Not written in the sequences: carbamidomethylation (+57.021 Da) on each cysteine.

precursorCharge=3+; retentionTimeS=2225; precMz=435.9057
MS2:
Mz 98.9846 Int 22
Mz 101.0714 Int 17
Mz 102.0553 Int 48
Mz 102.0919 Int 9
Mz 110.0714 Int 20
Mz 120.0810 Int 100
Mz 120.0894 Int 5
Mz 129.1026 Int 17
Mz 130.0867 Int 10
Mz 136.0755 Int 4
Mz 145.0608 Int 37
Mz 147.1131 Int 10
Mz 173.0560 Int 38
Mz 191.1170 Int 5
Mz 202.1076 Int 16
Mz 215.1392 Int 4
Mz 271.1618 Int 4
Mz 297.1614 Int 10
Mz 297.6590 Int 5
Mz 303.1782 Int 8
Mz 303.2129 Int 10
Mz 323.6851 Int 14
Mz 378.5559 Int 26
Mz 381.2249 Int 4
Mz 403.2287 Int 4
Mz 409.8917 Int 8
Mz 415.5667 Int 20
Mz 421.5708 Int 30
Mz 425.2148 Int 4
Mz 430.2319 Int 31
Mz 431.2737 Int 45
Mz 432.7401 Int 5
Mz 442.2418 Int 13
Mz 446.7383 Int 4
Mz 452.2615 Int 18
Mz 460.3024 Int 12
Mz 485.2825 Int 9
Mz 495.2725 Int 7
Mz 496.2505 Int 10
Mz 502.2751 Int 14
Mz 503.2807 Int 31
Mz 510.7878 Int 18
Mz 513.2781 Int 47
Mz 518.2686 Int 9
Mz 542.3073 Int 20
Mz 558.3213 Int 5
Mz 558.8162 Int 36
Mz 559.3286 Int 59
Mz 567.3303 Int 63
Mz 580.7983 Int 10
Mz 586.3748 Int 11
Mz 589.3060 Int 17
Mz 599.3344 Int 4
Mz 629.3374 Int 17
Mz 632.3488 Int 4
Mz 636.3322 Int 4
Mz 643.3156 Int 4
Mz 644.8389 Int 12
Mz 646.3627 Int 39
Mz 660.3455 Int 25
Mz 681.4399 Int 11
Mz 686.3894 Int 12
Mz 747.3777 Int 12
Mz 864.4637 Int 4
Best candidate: (carb)-ELRAFSQQRK
Estimated confidence: 0.99
Modifications: carbamylation on the N-terminus; Chemical formula: C55H92N20O17; Precursor mass error: +0.3 ppm; Backbone bonds with an ion: 9 of 9; Precursor neutral mass: 1304.695 Da
Explained peaks:
101.0714 immonium Q
102.0553 immonium E
120.0810 immonium F
129.1026 y1-18
130.0867 y1-17
145.0608 a1
147.1131 y1
173.0560 b1
303.2129 y2
323.6851 y5^2
378.5559 y9^3
425.2148 b3-17
430.2319 parent-17^3
431.2737 y3
432.7401 y7^2
442.2418 b3
485.2825 a4
495.2725 b4-18
496.2505 b4-17
502.2751 y8-17^2
510.7878 y8^2
513.2781 b4
542.3073 y4-17
558.3213 y9-18^2
558.8162 y9-17^2
559.3286 y4
567.3303 y9^2
629.3374 y5-17
632.3488 a5
643.3156 b5-17
646.3627 y5
660.3455 b5
747.3777 b6
864.4637 y7

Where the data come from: Source species: Homo sapiens. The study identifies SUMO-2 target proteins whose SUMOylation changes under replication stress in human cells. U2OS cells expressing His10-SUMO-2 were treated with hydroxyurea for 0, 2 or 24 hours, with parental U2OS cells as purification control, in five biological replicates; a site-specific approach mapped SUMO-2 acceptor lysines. The sample: strain: U2OS; extract: His10-SUMO-2 conjugate purification (denaturing). Protein digestion was performed with trypsin. MS/MS fragmentation: HCD.